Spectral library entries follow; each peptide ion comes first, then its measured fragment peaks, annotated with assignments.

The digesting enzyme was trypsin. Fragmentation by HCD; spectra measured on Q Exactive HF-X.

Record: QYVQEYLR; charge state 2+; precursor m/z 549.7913
101.109 8
107.833 4
107.945 2
110.073 5
111.093 1
116.073 1
120.082 2
129.067 1
129.093 2
129.104 26
136.078 4 imm Y
158.094 2 y1-NH3
165.141 3
171.151 1
175.121 17 y1
181.135 1
186.090 1
199.111 5
200.106 1
208.147 3
209.132 6
215.142 8
216.101 4
217.136 1
217.407 1
226.158 14
227.105 6
228.137 1
230.080 2
235.146 1
243.137 4
246.126 3
247.111 4
256.169 2
264.138 3 a2
271.180 3 y2-NH3
274.122 4 b2-H2O
284.163 1
288.169 2
288.207 48 y2
292.132 2 b2
300.910 1
300.947 3
337.192 5
342.134 7
345.686 1 y5-H2O^2+
346.182 2 y5-NH3^2+
347.209 1
351.207 3
355.200 3
391.201 1 b3
413.209 3
417.252 4
418.019 2
441.202 4
451.273 3 y3
452.218 1
470.230 3
476.764 2
485.770 39
488.764 1
497.772 2
501.310 1
530.335 11
532.293 3
540.809 26
541.306 43
554.292 2
569.291 2
580.314 5 y4
589.814 8
629.406 18
638.336 1
639.371 1
646.375 2
646.838 3
682.387 2
683.328 4
691.352 4 y5-NH3
704.352 4
708.374 9 y5
744.435 23
759.868 3
768.405 1
768.871 3
769.400 3
793.411 3
794.395 3
807.449 7 y6
811.429 12
813.473 1
855.463 2
857.472 19
873.478 33
882.493 1
924.516 1
952.512 2 y7-H2O
970.532 100
994.535 3
1081.570 2
Reliability: secure, 99%

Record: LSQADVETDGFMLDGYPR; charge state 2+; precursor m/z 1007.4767
101.073 28 imm Q
120.083 12 imm F
129.104 15
130.088 8
133.087 9
136.078 18 imm Y
147.115 14
175.121 12 y1
183.116 7 b2-H2O
183.152 12
200.106 8
201.126 7 b2
202.085 15
211.147 12
216.101 12
226.086 8
230.081 8
244.097 7
270.150 6
272.175 55 y2
287.139 9 int SQA
297.124 6
299.139 14
300.911 6
300.959 8
311.175 15 b3-H2O
315.135 13 int QAD
329.187 11 b3
351.208 20
358.218 8
384.159 6
384.229 11
395.199 6
400.223 11 b4
402.167 12 int SQAD
412.226 17
492.263 42 y4
497.241 9 b5-H2O
515.255 14 b5
523.258 11
527.176 10
540.297 27
557.300 6
559.294 9
561.296 7
596.315 8 b6-H2O
607.292 16 y5
614.324 10 b6
628.315 8
634.295 6
651.320 10
655.307 5
690.346 6
710.364 9
713.360 6
720.382 11 y6
727.373 8
736.363 6
819.914 6
838.433 7
851.419 18 y7
871.965 7
880.466 14
898.430 6
899.458 8
900.477 23
901.497 9
912.946 7
922.478 17
953.461 7
998.495 7 y8
999.446 7 b10-NH3
1001.537 8
1014.491 7
1025.482 39
1034.487 100
1055.511 33 y9
1067.504 10
1069.540 19
1104.562 9
1115.573 10
1142.551 7
1146.511 6 b11-NH3
1170.536 23 y10
1171.556 8
1206.603 16
1216.620 23
1230.569 15
1237.781 8
1271.588 36 y11
1277.641 12
1315.704 8
1400.633 50 y12
1402.705 20
1424.697 11
1425.732 6
1499.708 15 y13
1549.795 11
1614.733 16 y14
1685.784 10 y15
Reliability: secure, 99%

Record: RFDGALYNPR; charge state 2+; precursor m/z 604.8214
102.057 4
112.088 4 imm R-NH3
115.088 4
120.083 5 imm F
129.104 33
130.088 14
131.120 5
136.077 11 imm Y
140.072 4
147.115 53
157.111 7 y1-H2O
158.095 3 y1-NH3
159.079 5
173.131 15
175.121 15 y1
183.115 8
185.094 6
200.143 9
201.126 16
203.105 7
210.029 5
212.142 3
213.091 6
215.141 5
216.101 4
217.139 5
228.137 7
228.173 7
231.101 4
233.135 6
240.137 36
242.153 5
244.169 3
245.137 5
246.184 63
255.149 22 y2-NH3
258.148 18
259.156 3
260.200 14
272.175 7 y2
282.185 4
284.165 3
297.161 3
300.956 3
304.171 5
312.197 4
313.192 4
314.176 7
315.172 5
323.176 19 y5-NH3^2+
328.174 6
329.224 4
331.202 6
337.193 5
341.186 100
346.184 13
347.233 83
359.197 77
361.249 14
369.188 4
371.234 3
394.247 6
395.234 11
396.231 9
412.261 15
413.249 9
414.243 3
419.209 28 b3
422.246 60
430.271 19
440.256 100
446.303 17
458.269 18
489.222 4
490.305 3
535.334 6
551.825 5
560.347 9
568.356 5
575.294 4
586.365 51
587.377 17
587.792 4
595.816 5 parent-H2O^2+
596.308 46 parent-NH3^2+
607.324 7
650.362 9
660.355 6 b6
764.403 11
790.431 24 y7
823.427 9 b7
861.420 3
878.455 8
905.462 5 y8
937.466 14 b8
947.435 4
962.506 7
979.490 8
1052.532 9 y9
1149.584 3
Reliability: secure, 99%

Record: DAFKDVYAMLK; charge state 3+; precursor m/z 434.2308
104.054 6 imm M
114.057 2
119.051 4
120.082 28 imm F
127.088 5
129.104 60 y1-H2O
130.088 13 y1-NH3
136.077 100 imm Y
141.068 7
142.051 1
147.101 2
147.115 28 y1
159.078 56 a2
165.104 1
173.095 1
175.093 6 int AM-CO
185.166 2
187.074 18 b2
187.110 2
191.120 2
200.203 4
203.087 12 int AM
207.116 4 int YA-CO
217.140 5 int ML-CO
217.965 1
217.985 1
218.214 1
219.154 4
226.122 2
231.152 2
231.643 2 y4^2+
233.168 1
235.110 9 int YA
242.190 4 y2-H2O
244.132 2 int KD
245.134 3 int ML
247.148 2
249.101 1
259.146 2
260.200 30 y2
267.162 2
271.147 1
272.126 2
276.174 10 int FK
300.916 1
300.950 3
307.155 3
313.177 4 y5^2+
315.206 3
316.169 3
321.130 2
324.676 5
334.144 3 b3
343.201 5 int KDV
366.153 6 int YAM
371.198 2
373.190 1
378.172 2 int DVY
383.697 2
391.203 3 int FKD
391.246 20 y3
392.244 3
416.248 3
417.173 1
417.262 2
426.172 2
426.667 2
449.210 7 int DVYA
462.281 54 y4
475.760 2 y8-NH3^2+
479.237 1 int YAML
484.274 8 y8^2+
490.269 3 int FKDV
500.220 1
506.266 2 int KDVY
557.809 6 y9^2+
559.257 6 b5-H2O
561.315 2
577.267 21 b5
580.245 2
593.325 1 y10^2+
621.380 7
625.240 1
625.345 18 y5
648.343 5 a6
655.323 2
658.325 2 b6-H2O
674.428 2
675.433 3
676.214 2
676.336 20 b6
676.452 2
679.251 2
697.257 1
724.412 4 y6
740.323 1
750.290 1
768.297 2
839.441 20 y7
967.538 2 y8
Reliability: secure, 99%

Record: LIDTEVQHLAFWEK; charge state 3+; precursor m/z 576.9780
101.061 4
102.057 5 imm E
110.073 6 imm H
111.850 3
120.082 13 imm F
121.103 4
123.028 3
129.103 13 y1-H2O
129.644 3
130.067 6 y2-NH3^2+
130.088 15 y1-NH3
133.087 13
136.077 8
143.802 3
147.115 20 y1
149.097 5
152.447 3
159.094 12 imm W
177.115 5
183.117 3
185.167 9
189.089 5 int DT-CO
199.074 8 int DT-H2O
199.161 3
199.183 100 a2
200.203 17
201.125 5 int ID-CO
203.104 3 int TE-CO
213.162 7
217.085 5 int DT
218.214 11
227.178 19 b2
227.973 3
229.120 4 int ID
231.100 8 int TE
258.148 9 y2-H2O
265.121 5
276.158 10 y2
300.911 8
300.955 15
328.119 14 int DTE-H2O
346.129 13 int DTE
369.097 12
400.189 3
419.361 6
445.200 8 int DTEV
462.238 10 y3
465.753 4 y7^2+
489.200 3
517.192 17
568.321 3
579.318 5 y9^2+
609.309 8 y4
634.828 3 y10-H2O^2+
643.843 5 y10^2+
644.333 6
680.353 14 y5
681.366 8
694.363 14 y11^2+
701.819 5
710.315 4
726.506 3
742.865 11 y12-H2O^2+
743.366 12 y12-NH3^2+
751.875 47 y12^2+
758.365 14
759.354 4
784.391 3
793.424 12 y6
799.396 4 y13-H2O^2+
808.415 11 y13^2+
809.407 3
823.408 6
837.464 5
853.425 10
894.432 6
926.473 3
930.496 18 y7
952.500 3
1041.516 13 y8-NH3
1058.550 11 y8
1123.567 3
1157.617 5 y9
Reliability: secure, 99%